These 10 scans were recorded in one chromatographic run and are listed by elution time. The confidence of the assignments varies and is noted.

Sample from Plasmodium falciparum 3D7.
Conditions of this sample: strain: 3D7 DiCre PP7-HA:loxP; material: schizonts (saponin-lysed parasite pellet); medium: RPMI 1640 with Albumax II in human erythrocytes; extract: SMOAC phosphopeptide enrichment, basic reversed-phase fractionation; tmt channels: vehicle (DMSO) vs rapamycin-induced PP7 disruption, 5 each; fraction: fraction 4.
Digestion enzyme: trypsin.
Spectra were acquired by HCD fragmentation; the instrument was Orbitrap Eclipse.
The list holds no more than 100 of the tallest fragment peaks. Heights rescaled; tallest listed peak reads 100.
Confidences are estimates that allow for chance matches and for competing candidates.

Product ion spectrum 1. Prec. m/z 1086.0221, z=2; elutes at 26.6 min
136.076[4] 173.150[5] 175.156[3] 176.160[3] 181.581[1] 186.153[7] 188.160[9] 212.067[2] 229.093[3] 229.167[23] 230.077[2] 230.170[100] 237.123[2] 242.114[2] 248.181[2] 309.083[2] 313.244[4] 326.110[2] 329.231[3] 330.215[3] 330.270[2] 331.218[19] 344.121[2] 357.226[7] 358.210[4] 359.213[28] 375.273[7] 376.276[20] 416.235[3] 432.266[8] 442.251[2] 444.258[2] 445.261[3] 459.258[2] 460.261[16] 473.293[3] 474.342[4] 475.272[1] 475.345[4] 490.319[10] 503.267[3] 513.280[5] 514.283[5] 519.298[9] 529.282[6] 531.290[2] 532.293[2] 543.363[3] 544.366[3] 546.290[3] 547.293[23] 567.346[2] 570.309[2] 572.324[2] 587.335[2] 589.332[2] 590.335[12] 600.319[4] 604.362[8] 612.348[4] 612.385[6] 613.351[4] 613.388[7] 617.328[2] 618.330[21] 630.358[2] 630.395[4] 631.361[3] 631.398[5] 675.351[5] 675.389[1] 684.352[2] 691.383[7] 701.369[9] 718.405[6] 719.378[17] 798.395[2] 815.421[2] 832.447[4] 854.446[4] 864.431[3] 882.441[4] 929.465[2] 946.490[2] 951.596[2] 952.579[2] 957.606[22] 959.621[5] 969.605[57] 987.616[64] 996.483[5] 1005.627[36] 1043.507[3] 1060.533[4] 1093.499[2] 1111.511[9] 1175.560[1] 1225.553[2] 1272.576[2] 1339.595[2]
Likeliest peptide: (tmt)-ETSATYNDNNNNNNK(tmt)
Estimated probability: 0.99
Other contenders: none found
Explained intensity: 50% | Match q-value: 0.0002 | Protein: Intimal thickness related receptor IRP domain-containing protein (PF3D7_1472300, Q8IKB5) | Position in protein: 129-143 | Species: Plasmodium falciparum
Peak assignments: 136.076: Y immonium; 230.170: intact tag; 331.218: a1; 344.121: internal-NDN; 359.213: b1; 376.276: y1; 432.266: a2; 442.251: b2-H2O; 460.261: b2; 473.293: y2-NH3; 490.319: y2; 519.298: a3; 529.282: b3-H2O; 547.293: b3; 587.335: y3-NH3; 590.335: a4; 600.319: b4-H2O; 604.362: y3; 618.330: b4; 691.383: a5; 701.369: b5-H2O; 718.405: y4; 719.378: b5; 815.421: y5-NH3; 832.447: y5; 854.446: a6; 864.431: b6-H2O; 882.441: b6; 929.465: y6-NH3; 946.490: y6; 996.483: b7; 1043.507: y7-NH3; 1060.533: y7; 1093.499: b8-H2O; 1111.511: b8; 1175.560: y8; 1225.553: b9; 1272.576: y9-NH3; 1339.595: b10

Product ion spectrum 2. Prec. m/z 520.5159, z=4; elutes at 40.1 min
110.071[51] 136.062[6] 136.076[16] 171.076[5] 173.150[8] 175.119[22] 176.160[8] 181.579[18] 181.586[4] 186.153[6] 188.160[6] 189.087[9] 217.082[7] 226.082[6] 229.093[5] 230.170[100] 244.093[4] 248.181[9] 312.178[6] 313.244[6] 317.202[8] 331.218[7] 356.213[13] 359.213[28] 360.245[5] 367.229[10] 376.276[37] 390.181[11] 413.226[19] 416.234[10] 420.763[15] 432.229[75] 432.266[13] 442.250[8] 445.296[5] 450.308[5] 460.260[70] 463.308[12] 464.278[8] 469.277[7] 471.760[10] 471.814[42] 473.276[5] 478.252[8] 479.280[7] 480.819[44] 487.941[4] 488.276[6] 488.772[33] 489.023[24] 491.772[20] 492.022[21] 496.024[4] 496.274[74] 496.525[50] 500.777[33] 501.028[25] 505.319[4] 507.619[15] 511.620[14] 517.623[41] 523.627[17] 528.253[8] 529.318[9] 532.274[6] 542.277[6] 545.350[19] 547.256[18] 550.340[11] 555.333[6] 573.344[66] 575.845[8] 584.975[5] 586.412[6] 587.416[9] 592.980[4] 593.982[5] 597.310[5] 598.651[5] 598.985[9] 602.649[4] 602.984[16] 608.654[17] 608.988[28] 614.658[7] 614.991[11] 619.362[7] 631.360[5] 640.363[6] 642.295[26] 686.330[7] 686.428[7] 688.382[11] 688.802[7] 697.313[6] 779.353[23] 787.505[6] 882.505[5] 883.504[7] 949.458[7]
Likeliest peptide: (tmt)-ETLISENNGLHNDTHR
Estimated probability: 0.99
Other contenders: none found
Explained intensity: 32% | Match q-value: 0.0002 | Protein: Erythrocyte binding antigen-181 (PF3D7_0102500, Q8I2B4) | Position in protein: 1264-1279 | Species: Plasmodium falciparum
Peak assignments: 110.071: H immonium; 175.119: y1; 230.170: intact tag; 312.178: y2; 331.218: a1; 359.213: b1; 390.181: y6^2; 413.226: y3; 432.266: a2; 442.250: b2-H2O; 460.260: b2; 528.253: y4; 545.350: a3; 555.333: b3-H2O; 573.344: b3; 642.295: y5; 686.428: b4; 688.802: y12-NH3^2; 697.313: y12^2; 779.353: y6; 949.458: y8

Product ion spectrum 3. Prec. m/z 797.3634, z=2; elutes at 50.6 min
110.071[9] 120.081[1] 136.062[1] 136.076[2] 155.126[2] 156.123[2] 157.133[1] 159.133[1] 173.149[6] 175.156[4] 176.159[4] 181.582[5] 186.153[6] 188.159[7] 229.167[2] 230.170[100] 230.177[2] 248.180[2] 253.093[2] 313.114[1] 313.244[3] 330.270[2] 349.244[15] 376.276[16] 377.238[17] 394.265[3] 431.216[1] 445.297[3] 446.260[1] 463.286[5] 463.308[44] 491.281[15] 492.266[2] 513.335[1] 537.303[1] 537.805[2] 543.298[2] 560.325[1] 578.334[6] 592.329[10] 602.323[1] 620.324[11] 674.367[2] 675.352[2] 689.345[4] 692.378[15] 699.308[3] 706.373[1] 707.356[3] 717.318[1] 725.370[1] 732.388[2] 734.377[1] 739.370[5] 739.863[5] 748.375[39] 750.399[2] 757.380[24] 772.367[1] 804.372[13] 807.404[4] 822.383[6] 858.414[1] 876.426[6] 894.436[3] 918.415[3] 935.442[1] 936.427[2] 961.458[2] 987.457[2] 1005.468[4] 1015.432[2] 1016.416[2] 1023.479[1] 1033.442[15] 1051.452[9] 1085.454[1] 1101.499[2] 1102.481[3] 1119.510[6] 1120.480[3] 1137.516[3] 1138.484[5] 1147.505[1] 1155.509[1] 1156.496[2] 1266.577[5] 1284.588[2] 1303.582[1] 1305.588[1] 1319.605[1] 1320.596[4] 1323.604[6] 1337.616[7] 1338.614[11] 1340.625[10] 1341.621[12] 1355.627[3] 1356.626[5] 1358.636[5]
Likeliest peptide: (tmt)-FNES(ph)DNDSK(tmt)
Estimated probability: 0.99
Other contenders: none found
Explained intensity: 59% | Protein: U4/U6.U5 tri-snRNP-associated protein 2, putative (PF3D7_1317000, Q8I6Z8) | Position in protein: 410-418 | Species: Plasmodium falciparum
Peak assignments: 120.081: F immonium; 230.170: intact tag; 349.244: a1; 376.276: y1; 377.238: b1; 445.297: y2-H2O; 463.286: a2; 463.308: y2; 491.281: b2; 560.325: y3-H2O; 578.334: y3; 592.329: a3; 620.324: b3; 674.367: y4-H2O; 675.352: y4-NH3; 689.345: b4-H3PO4; 692.378: y4; 748.375: precursor-H3PO4^2; 804.372: b5-H3PO4; 807.404: y5; 876.426: y6-H3PO4; 918.415: b6-H3PO4; 1005.468: y7-H3PO4; 1033.442: b7-H3PO4; 1119.510: y8-H3PO4; 1120.480: b8-H3PO4

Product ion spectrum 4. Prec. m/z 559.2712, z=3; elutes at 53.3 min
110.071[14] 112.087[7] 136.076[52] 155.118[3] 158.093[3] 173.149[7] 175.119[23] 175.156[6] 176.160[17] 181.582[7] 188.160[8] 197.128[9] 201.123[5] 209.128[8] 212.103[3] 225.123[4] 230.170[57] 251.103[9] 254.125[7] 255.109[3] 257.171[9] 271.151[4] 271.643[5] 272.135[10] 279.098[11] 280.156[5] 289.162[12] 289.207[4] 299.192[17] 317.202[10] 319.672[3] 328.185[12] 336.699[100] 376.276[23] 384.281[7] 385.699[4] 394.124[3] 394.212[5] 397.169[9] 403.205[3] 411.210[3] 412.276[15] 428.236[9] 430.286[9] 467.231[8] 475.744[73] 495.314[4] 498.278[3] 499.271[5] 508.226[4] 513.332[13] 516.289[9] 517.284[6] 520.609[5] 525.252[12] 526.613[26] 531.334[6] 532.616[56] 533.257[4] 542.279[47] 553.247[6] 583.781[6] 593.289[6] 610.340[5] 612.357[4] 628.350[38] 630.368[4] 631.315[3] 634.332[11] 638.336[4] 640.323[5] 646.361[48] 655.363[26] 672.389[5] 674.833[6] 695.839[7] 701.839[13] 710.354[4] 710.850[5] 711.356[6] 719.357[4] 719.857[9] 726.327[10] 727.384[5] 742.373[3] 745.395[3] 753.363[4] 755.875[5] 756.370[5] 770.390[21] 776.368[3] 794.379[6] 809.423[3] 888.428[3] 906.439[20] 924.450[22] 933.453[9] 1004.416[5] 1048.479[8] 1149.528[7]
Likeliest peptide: (tmt)-S(ph)LTDYDINRNR
Estimated probability: 0.95
Other contenders: none found
Explained intensity: 57% | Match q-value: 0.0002 | Protein: Small heat shock protein, putative (PF3D7_1304500, Q8IES0) | Position in protein: 71-81 | Species: Plasmodium falciparum
Peak assignments: 112.087: R-NH3 immonium; 136.076: Y immonium; 158.093: y1-NH3; 175.119: y1; 230.170: intact tag; 251.103: internal-DY-CO; 271.151: y2-H2O; 271.643: y4-NH3^2; 272.135: y2-NH3; 279.098: internal-DY; 280.156: y4^2; 289.162: y2; 328.185: y5-NH3^2; 336.699: y5^2; 385.699: y6-NH3^2; 394.124: internal-DYD; 394.212: y6^2; 397.169: b1; 412.276: b2-H3PO4; 428.236: y3-NH3; 467.231: y7-NH3^2; 475.744: y7^2; 498.278: internal-INRN; 526.613: precursor-H3PO4^3; 533.257: y8^2; 542.279: y4-NH3; 583.781: y9^2; 593.289: b3-H2O; 628.350: b4-H3PO4; 631.315: y10-H2O^2; 640.323: y10^2; 655.363: y5-NH3; 672.389: y5; 726.327: b4; 770.390: y6-NH3; 906.439: b6-H3PO4; 933.453: y7-NH3; 1004.416: b6; 1048.479: y8-NH3; 1149.528: y9-NH3

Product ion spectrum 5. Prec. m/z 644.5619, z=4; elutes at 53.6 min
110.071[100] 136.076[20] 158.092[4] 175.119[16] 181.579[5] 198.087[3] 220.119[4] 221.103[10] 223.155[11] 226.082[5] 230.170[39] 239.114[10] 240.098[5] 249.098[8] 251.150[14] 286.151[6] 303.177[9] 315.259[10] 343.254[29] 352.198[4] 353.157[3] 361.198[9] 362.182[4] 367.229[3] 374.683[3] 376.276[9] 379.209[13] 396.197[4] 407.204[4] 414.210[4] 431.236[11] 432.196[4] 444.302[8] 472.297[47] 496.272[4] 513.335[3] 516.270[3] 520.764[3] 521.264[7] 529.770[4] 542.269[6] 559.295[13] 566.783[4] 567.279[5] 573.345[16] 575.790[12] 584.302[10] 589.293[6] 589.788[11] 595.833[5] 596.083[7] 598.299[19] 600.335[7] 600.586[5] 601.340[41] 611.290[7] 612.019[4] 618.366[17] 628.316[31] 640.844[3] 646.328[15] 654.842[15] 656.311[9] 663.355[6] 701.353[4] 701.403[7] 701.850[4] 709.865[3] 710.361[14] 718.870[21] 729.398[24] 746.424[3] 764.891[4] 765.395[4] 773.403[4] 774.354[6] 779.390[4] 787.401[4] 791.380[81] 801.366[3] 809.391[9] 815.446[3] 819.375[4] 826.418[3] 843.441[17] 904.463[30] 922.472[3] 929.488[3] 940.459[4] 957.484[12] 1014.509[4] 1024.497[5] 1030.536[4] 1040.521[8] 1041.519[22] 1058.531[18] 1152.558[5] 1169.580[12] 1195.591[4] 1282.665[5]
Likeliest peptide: (tmt)-LEEQNNTHLQHLYS(ph)QQQR
Estimated probability: 0.99
Other contenders: none found
Explained intensity: 76% | Protein: Eukaryotic translation initiation factor subunit eIF2A, putative (PF3D7_1019000, Q8IJL2) | Position in protein: 2121-2138 | Species: Plasmodium falciparum
Peak assignments: 110.071: H immonium; 136.076: Y immonium; 158.092: y1-NH3; 175.119: y1; 221.103: internal-TH-H2O; 223.155: internal-HL-CO; 230.170: intact tag; 239.114: internal-TH; 251.150: internal-HL; 286.151: y2-NH3; 303.177: y2; 315.259: a1; 343.254: b1; 352.198: internal-THL; 353.157: internal-NTH; 379.209: internal-HLQ; 396.197: y6-H3PO4^2; 414.210: y3-NH3; 431.236: y3; 444.302: a2; 472.297: b2; 516.270: internal-HLQH; 521.264: y8-H3PO4^2; 542.269: y4-NH3; 559.295: y4; 573.345: a3; 589.293: b8-H2O^2; 589.788: b8-NH3^2; 598.299: b8^2; 601.340: b3; 628.316: y5-H3PO4; 646.328: b9-NH3^2; 654.842: b9^2; 701.403: a4; 709.865: b10-H2O^2; 710.361: b10-NH3^2; 718.870: b10^2; 729.398: b4; 787.401: b11^2; 791.380: y6-H3PO4; 801.366: y12-NH3^2; 815.446: a5; 826.418: b5-NH3; 843.441: b5; 904.463: y7-H3PO4; 929.488: a6; 940.459: b6-NH3; 957.484: b6; 1030.536: a7; 1040.521: b7-H2O; 1058.531: b7; 1169.580: y9-H3PO4; 1195.591: b8; 1282.665: y10-H3PO4

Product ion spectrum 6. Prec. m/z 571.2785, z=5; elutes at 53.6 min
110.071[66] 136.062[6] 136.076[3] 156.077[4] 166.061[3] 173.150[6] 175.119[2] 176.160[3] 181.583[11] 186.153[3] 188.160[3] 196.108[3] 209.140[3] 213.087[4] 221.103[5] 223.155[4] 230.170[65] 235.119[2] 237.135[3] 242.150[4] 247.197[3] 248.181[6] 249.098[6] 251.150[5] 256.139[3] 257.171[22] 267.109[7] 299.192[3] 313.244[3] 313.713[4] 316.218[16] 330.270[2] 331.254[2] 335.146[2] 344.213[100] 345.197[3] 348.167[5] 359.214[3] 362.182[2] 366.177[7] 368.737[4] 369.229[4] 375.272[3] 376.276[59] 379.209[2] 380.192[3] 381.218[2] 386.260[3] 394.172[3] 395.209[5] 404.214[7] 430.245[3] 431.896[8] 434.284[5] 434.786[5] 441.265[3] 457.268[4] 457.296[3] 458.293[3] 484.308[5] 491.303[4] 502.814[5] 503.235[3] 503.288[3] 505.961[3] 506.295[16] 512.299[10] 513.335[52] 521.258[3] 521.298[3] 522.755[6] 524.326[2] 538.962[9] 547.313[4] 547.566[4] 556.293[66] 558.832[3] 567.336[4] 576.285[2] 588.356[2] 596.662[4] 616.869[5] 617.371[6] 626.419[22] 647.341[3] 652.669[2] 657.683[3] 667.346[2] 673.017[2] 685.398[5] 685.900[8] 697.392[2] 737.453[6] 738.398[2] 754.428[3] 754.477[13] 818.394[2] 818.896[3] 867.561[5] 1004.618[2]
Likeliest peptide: (tmt)-NPDIS(ph)NTS(ph)QHHVEHIQIHK(tmt)
Estimated probability: 0.55
Other contenders: (tmt)-NPDIS(ph)NT(ph)SQHHVEHIQIHK(tmt) [0.35]; (tmt)-NPDISNT(ph)S(ph)QHHVEHIQIHK(tmt) [0.10]
Localization is not certain.
Protein: Dual specificity protein phosphatase YVH1 (YVH1, O77334) | Position in protein: 214-232 | Species: Plasmodium falciparum
Peak assignments (first sequence): 110.071: H immonium; 209.140: internal-HV-CO; 213.087: internal-PD; 223.155: internal-HI-CO; 230.170: intact tag; 237.135: internal-HV; 242.150: internal-IQ; 249.098: internal-EH-H2O; 251.150: internal-HI; 257.171: y2^2; 267.109: internal-EH; 313.713: y3^2; 316.218: a1; 344.213: b1; 348.167: internal-HVE-H2O; 362.182: internal-EHI-H2O; 366.177: internal-HVE; 369.229: y4-NH3^2; 376.276: y1; 379.209: internal-HIQ; 380.192: internal-EHI; 434.284: y5^2; 434.786: y5^2 isotope; 441.265: b2; 457.268: y9^3; 502.814: y6^2; 503.235: internal-HHVE; 513.335: y2; 556.293: b3; 567.336: y7^2; 616.869: y8^2; 617.371: y8^2 isotope; 626.419: y3; 685.398: y9^2; 685.900: y9^2 isotope; 737.453: y4-NH3; 738.398: b5-H3PO4; 754.477: y4; 867.561: y5; 1004.618: y6

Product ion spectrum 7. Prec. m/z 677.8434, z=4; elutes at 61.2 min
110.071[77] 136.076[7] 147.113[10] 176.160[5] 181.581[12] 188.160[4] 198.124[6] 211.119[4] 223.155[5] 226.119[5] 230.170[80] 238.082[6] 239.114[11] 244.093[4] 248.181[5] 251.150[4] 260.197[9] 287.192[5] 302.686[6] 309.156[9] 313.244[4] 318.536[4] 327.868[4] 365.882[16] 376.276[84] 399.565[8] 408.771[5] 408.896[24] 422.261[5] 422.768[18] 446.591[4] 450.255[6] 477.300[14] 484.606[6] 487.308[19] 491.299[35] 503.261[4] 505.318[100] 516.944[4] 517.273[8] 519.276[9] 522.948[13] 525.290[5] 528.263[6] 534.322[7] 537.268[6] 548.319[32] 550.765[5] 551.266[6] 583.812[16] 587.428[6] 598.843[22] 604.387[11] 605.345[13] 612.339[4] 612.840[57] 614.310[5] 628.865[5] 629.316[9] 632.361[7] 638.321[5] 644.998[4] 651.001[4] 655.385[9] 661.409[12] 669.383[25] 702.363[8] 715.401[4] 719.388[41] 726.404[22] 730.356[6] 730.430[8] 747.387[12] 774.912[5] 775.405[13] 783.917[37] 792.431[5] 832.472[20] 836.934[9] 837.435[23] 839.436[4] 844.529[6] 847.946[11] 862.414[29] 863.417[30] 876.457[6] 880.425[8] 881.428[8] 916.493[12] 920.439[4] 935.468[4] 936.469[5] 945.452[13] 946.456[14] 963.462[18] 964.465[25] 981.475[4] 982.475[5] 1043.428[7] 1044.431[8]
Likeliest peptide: (tmt)-K(tmt)QEHNELNDQGES(ph)GVEK(tmt)
Estimated probability: 0.99
Other contenders: none found
Explained intensity: 54% | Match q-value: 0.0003 | Protein: UMP-CMP kinase, putative (PF3D7_0111500, Q8I231) | Position in protein: 192-208 | Species: Plasmodium falciparum
Peak assignments: 110.071: H immonium; 230.170: intact tag; 244.093: internal-NE; 327.868: b4^3; 365.882: b5^3; 376.276: y1; 408.896: b6^3; 422.768: b3^2; 446.591: b7^3; 484.606: b8^3; 487.308: y2-H2O; 491.299: b4^2; 505.318: y2; 522.948: b9^3; 548.319: b5^2; 587.428: b1; 604.387: y3; 612.840: b6^2; 661.409: y4; 669.383: b7^2; 726.404: b8^2; 730.430: y5-H3PO4; 774.912: b9-H2O^2; 775.405: b9-NH3^2; 783.917: b9^2; 839.436: b10-NH3^2; 844.529: b3; 847.946: b10^2; 876.457: b11^2; 916.493: y7-H3PO4

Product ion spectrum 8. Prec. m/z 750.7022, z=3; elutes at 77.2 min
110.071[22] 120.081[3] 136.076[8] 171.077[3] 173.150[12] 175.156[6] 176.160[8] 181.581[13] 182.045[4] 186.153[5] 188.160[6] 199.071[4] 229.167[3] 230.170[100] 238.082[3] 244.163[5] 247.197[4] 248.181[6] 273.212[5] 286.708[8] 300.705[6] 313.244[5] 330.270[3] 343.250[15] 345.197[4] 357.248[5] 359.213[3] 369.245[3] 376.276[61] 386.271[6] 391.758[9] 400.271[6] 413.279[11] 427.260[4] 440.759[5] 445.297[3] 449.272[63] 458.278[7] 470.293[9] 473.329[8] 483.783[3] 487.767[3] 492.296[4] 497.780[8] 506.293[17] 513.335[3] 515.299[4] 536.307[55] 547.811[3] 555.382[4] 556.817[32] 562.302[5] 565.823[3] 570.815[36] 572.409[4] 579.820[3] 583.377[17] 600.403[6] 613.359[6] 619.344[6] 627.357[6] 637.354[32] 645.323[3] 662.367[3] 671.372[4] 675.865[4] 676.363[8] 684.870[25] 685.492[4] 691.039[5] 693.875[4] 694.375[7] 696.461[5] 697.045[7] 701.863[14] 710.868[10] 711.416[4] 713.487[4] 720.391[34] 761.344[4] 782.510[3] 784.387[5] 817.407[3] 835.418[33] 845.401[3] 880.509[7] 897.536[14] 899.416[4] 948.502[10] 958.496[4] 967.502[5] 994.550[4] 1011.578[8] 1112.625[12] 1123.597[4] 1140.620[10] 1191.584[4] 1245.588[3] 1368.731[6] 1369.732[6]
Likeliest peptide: (tmt)-RTLIS(ph)DNELDM(ox)TC(cam)K(tmt)
Estimated probability: 0.99
Other contenders: none found
Explained intensity: 60% | Protein: Uncharacterized protein (PF3D7_0415200, Q8I1T6) | Position in protein: 540-553 | Species: Plasmodium falciparum
Peak assignments: 230.170: intact tag; 244.163: b2^2; 300.705: b3^2; 357.248: b4^2; 376.276: y1; 386.271: b1; 391.758: b5-H3PO4^2; 449.272: b6-H3PO4^2; 470.293: b2-NH3; 506.293: b7-H3PO4^2; 536.307: y2; 570.815: b8-H3PO4^2; 572.409: a3; 583.377: b3-NH3; 600.403: b3; 619.344: y3-H2O; 627.357: b9-H3PO4^2; 637.354: y3; 684.870: b10-H3PO4^2; 685.492: a4; 696.461: b4-NH3; 713.487: b4; 720.391: y4-CH4SO; 782.510: b5-H3PO4; 784.387: y4; 835.418: y5-CH4SO; 897.536: b6-H3PO4; 899.416: y5; 948.502: y6-CH4SO; 1011.578: b7-H3PO4; 1140.620: b8-H3PO4; 1191.584: y8-CH4SO; 1368.731: b10-H3PO4; 1369.732: b10-H3PO4 isotope

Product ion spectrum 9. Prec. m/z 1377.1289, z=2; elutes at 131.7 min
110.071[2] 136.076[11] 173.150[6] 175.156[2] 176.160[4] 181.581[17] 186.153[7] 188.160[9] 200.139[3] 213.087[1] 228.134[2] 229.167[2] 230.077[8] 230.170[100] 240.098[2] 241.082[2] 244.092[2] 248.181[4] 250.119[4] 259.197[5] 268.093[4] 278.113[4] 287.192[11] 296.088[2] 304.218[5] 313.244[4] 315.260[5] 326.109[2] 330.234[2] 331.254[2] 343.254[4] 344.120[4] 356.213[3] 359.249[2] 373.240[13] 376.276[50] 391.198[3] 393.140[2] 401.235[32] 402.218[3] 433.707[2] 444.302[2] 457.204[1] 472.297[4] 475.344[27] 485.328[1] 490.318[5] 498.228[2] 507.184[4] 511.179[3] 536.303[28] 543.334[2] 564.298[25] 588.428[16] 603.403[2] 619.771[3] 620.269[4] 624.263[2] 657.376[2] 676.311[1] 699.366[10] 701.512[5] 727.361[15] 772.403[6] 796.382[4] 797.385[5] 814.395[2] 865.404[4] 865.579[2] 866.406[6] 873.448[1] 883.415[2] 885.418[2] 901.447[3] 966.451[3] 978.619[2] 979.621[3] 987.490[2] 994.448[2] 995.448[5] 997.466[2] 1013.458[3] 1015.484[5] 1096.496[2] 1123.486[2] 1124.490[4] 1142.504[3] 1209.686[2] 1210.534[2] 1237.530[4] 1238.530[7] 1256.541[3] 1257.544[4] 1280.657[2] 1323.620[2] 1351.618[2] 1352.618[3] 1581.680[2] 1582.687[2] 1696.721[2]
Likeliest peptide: (tmt)-GNYYSS(ph)EENINDNY(ph)IIVK(tmt)
Estimated probability: 0.60
Other contenders: (tmt)-GNYYS(ph)S(ph)EENINDNYIIVK(tmt) [0.30]; (tmt)-GNYYS(ph)SEENINDNY(ph)IIVK(tmt) [0.05]
Localization is not certain.
Protein: CLASP domain-containing protein, putative (PF3D7_1449100, Q8IKY3) | Position in protein: 418-435 | Species: Plasmodium falciparum
Peak assignments (first sequence): 136.076: Y immonium; 230.170: intact tag; 259.197: a1; 287.192: b1; 344.120: internal-NDN; 359.249: y1-NH3; 373.240: a2; 376.276: y1; 401.235: b2; 457.204: internal-NIND; 475.344: y2; 536.303: a3; 564.298: b3; 588.428: y3; 699.366: a4; 701.512: y4; 727.361: b4; 796.382: b5-H2O; 814.395: b5; 883.415: b6-H3PO4

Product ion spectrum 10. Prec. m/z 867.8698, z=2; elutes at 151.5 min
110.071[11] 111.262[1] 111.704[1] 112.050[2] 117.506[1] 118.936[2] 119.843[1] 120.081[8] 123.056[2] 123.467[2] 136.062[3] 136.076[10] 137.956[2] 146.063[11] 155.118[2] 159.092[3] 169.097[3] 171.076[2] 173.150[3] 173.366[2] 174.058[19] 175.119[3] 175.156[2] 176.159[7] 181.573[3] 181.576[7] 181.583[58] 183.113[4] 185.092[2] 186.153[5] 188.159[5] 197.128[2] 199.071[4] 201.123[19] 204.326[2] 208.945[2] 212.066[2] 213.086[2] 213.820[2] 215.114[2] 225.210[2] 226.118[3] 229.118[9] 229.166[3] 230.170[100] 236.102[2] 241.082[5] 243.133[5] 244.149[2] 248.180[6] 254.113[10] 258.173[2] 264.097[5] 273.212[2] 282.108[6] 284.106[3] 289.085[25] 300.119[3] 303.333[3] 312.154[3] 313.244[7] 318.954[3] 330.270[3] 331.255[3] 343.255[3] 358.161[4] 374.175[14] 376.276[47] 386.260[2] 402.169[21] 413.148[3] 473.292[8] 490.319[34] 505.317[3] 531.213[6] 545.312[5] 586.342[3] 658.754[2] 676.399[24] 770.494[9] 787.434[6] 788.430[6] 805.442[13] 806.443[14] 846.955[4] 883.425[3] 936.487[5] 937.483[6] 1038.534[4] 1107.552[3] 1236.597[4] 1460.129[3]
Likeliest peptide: (ac)-MDLES(ph)TMEWNK(tmt)
Estimated probability: 0.70
Other contenders: (ac)-MDLEST(ph)MEWNK(tmt) [0.30]
Localization is not certain.
Protein: RNA-binding protein, putative (PF3D7_1360900.1, C0H5J5) | Position in protein: 1-11 | Species: Plasmodium falciparum
Peak assignments (first sequence): 146.063: a1; 159.092: W immonium; 174.058: b1; 230.170: intact tag; 289.085: b2; 358.161: internal-DLE; 374.175: a3; 376.276: y1; 402.169: b3; 473.292: y2-NH3; 490.319: y2; 531.213: b4; 676.399: y3; 787.434: y4-H2O; 805.442: y4; 936.487: y5